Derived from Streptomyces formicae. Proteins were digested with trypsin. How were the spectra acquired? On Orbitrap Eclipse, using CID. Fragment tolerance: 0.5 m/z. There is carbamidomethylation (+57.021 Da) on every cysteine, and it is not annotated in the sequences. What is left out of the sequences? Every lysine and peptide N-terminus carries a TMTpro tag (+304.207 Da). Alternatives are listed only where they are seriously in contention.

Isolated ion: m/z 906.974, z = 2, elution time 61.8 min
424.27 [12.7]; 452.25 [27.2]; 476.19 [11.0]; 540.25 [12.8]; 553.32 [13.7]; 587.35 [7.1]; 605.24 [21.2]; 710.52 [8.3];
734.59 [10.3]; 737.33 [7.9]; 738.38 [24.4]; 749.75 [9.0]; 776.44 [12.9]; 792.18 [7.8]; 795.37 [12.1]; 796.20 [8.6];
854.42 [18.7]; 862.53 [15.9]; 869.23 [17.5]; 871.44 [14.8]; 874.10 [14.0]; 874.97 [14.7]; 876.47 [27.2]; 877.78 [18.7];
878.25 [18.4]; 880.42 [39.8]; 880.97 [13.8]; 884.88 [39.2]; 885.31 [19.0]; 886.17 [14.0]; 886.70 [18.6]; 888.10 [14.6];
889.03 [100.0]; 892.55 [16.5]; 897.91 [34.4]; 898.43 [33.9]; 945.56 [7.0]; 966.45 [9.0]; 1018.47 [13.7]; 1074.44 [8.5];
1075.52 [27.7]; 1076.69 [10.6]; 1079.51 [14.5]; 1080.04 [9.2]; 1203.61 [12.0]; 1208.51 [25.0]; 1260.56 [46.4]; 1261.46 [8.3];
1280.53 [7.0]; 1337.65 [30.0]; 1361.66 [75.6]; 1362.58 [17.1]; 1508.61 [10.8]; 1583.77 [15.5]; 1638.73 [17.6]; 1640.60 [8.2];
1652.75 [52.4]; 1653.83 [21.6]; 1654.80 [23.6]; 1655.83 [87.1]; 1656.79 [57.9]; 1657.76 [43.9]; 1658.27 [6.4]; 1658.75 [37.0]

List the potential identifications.
FTGQGGNLEETVTR
Posterior probability: 99%
Next best: -

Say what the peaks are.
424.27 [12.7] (a1); 452.25 [27.2] (b1); 476.19 [11.0] (y4); 540.25 [12.8] (?); 553.32 [13.7] (b2); 587.35 [7.1] (y5-H2O); 605.24 [21.2] (y5); 710.52 [8.3] (?);
734.59 [10.3] (?); 737.33 [7.9] (?); 738.38 [24.4] (b4); 749.75 [9.0] (?); 776.44 [12.9] (?); 792.18 [7.8] (?); 795.37 [12.1] (b5); 796.20 [8.6] (?);
854.42 [18.7] (?); 862.53 [15.9] (?); 869.23 [17.5] (?); 871.44 [14.8] (?); 874.10 [14.0] (?); 874.97 [14.7] (?); 876.47 [27.2] (?); 877.78 [18.7] (?);
878.25 [18.4] (?); 880.42 [39.8] (?); 880.97 [13.8] (?); 884.88 [39.2] (?); 885.31 [19.0] (?); 886.17 [14.0] (?); 886.70 [18.6] (?); 888.10 [14.6] (?);
889.03 [100.0] (?); 892.55 [16.5] (?); 897.91 [34.4] (precursor-H2O^2+); 898.43 [33.9] (?); 945.56 [7.0] (?); 966.45 [9.0] (b7); 1018.47 [13.7] (y9); 1074.44 [8.5] (?);
1075.52 [27.7] (y10); 1076.69 [10.6] (y10 isotope); 1079.51 [14.5] (b8); 1080.04 [9.2] (?); 1203.61 [12.0] (y11); 1208.51 [25.0] (b9); 1260.56 [46.4] (y12); 1261.46 [8.3] (y12 isotope);
1280.53 [7.0] (?); 1337.65 [30.0] (b10); 1361.66 [75.6] (y13); 1362.58 [17.1] (y13 isotope); 1508.61 [10.8] (?); 1583.77 [15.5] (?); 1638.73 [17.6] (b13); 1640.60 [8.2] (?);
1652.75 [52.4] (?); 1653.83 [21.6] (?); 1654.80 [23.6] (?); 1655.83 [87.1] (?); 1656.79 [57.9] (?); 1657.76 [43.9] (?); 1658.27 [6.4] (?); 1658.75 [37.0] (?)

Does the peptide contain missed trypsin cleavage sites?
There are none.

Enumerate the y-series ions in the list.
y4, y5, y9, y10, y11, y12 and y13.